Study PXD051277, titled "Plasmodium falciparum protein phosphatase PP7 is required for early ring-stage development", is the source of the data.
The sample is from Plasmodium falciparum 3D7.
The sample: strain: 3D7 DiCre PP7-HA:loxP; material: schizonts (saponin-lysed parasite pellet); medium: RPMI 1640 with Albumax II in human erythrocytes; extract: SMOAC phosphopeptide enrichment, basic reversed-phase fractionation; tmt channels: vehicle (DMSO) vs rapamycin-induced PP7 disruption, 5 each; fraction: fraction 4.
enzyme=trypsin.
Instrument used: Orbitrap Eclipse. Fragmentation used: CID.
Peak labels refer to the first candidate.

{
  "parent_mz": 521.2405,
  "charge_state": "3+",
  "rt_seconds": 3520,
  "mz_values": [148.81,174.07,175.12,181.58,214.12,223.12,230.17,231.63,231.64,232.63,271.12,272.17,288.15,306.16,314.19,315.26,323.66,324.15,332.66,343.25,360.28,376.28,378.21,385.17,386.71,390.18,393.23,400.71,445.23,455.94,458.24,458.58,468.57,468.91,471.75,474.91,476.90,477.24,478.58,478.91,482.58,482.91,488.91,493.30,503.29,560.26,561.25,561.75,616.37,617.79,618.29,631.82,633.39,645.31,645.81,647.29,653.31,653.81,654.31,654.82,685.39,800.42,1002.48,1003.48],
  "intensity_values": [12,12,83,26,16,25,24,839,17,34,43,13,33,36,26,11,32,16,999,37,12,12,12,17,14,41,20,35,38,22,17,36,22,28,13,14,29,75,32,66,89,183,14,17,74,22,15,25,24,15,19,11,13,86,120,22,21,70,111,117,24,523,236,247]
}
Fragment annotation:
y_5 2+	332.66
y_3 2+	231.63
b_5-H3PO4	800.42
b_7-H3PO4 isotope	1003.48
b_7-H3PO4	1002.48
b_9-H3PO4 2+ isotope	645.81
b_9-H3PO4 2+	645.31
y_1	175.12
b_2	503.29
y_6 2+	390.18
y_3-NH3	445.23
b_1	343.25
MR internal	288.15
y_5-H2O 2+	323.66
y_2-NH3	314.19
y_3-NH3 2+	223.12
b_4-H3PO4	685.39
whole tag	230.17
b_3	616.37
y_5-NH3	647.29
y_4-NH3	560.26
y_5-NH3 2+	324.15
y_9-H3PO4 2+	561.25
a_1	315.26
Sequence: [TMT6plex]-LC[Carbamidomethyl]LS[Phospho]DSDMRR (confidence 0.99)
Modified residues: a TMT 6/10/11-plex tag on the N-terminus, carbamidomethylation on C2 and phosphorylation on S4
Error: +0.3 ppm
Share of listed intensity explained: 72%
Bond coverage: 7 of 9
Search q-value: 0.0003
Protein: Uncharacterized protein (PF3D7_1307500, Q8IEP0)
Location: 53-62
Organism: Plasmodium falciparum
Precursor neutral mass: 1560.700 Da